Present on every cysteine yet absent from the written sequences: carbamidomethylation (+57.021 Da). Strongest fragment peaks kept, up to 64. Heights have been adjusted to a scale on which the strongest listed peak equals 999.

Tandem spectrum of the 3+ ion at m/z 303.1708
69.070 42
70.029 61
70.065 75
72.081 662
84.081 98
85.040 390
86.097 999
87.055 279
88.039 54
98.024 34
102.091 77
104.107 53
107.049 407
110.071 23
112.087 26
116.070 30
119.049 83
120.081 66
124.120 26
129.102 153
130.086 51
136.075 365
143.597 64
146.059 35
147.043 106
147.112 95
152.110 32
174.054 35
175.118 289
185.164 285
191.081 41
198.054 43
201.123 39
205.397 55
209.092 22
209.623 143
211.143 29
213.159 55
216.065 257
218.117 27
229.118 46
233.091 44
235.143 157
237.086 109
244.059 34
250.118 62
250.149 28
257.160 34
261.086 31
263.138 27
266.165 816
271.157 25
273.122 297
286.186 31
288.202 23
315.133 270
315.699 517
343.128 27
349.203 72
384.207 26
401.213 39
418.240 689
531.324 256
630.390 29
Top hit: NYVIDKR - 99%
Modifications: none
Chemical formula: C40H66N12O12
Theoretical neutral mass: 906.4923 Da
Error: -1.9 ppm
Explained intensity: 65%
Backbone bonds with an ion: 5 of 6
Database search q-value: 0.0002
Species: Mus musculus
Observed mass: 906.491 Da
Stretches of unproven order: N1-Y2
Peak labels: 175.12 (y1) | 152.11 (y2^2+) | 418.24 (y3) | 209.62 (y3^2+) | 531.32 (y4) | 266.17 (y4^2+) | 630.39 (y5) | 315.70 (y5^2+) | 286.19 (y2-NH3) | 143.60 (y2-NH3^2+) | 401.21 (y3-NH3) | 257.16 (y4-H2O^2+) | 261.09 (b2-NH3) | 87.06 (a1) | 250.12 (a2) | 185.16 (int VI-CO) | 201.12 (int ID-CO) | 213.16 (int VI) | 229.12 (int ID) | 235.14 (int YV-CO) | 263.14 (int YV) | 72.08 (imm. V) | 84.08 (imm. K-NH3) | 86.10 (imm. L/I) | 88.04 (imm. D) | 112.09 (imm. R-NH3) | 136.08 (imm. Y)

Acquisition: The sample originates from Mus musculus. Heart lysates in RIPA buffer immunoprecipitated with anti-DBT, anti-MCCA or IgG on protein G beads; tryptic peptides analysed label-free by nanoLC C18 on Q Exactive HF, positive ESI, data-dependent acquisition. The protein sample was treated with trypsin for digestion. Peptide fragmentation: HCD.